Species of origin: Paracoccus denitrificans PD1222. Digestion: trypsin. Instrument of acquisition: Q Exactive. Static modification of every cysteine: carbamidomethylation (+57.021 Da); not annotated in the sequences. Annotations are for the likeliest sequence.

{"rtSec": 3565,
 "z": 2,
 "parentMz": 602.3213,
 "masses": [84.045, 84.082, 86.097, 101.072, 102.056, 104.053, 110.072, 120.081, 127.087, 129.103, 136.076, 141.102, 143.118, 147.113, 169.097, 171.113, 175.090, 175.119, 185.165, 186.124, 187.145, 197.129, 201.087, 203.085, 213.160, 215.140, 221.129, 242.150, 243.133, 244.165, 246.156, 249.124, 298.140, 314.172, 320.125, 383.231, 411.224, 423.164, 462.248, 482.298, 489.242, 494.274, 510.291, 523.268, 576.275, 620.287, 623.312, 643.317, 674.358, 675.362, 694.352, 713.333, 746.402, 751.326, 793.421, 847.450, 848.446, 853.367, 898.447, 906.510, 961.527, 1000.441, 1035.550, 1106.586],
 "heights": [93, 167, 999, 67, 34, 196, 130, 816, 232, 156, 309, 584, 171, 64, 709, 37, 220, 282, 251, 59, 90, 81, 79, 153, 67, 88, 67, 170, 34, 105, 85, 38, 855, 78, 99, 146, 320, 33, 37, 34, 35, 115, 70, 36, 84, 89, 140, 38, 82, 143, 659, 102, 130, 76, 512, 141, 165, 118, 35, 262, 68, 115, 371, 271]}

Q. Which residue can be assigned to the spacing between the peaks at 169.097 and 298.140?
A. Between the peaks lies a gap of 129.043, matching glutamate (E), for which the residue mass is 129.043.

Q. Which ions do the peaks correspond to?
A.
175.12: y1 +R
246.16: y2 +A
494.27: y4 +TF
623.31: y5 +E
694.35: y6 +A
793.42: y7 +V
906.51: y8 +L
1035.55: y9 +E
1106.59: y10 +A
169.10: b2 +PA
298.14: b3 +E
411.22: b4 +L
510.29: b5 +V
141.10: a2
383.23: a4
482.30: a5
143.12: internal VA-CO
171.11: internal VA
185.17: internal LV-CO
201.09: internal AE
213.16: internal LV
215.14: internal EL-CO
221.13: internal TF-CO
243.13: internal EL
249.12: internal TF
314.17: internal AEL
84.05: E-H2O immonium
86.10: L/I immonium
102.06: E immonium
120.08: F immonium

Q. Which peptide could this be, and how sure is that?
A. PAELVAETFAR
P(correct): 0.99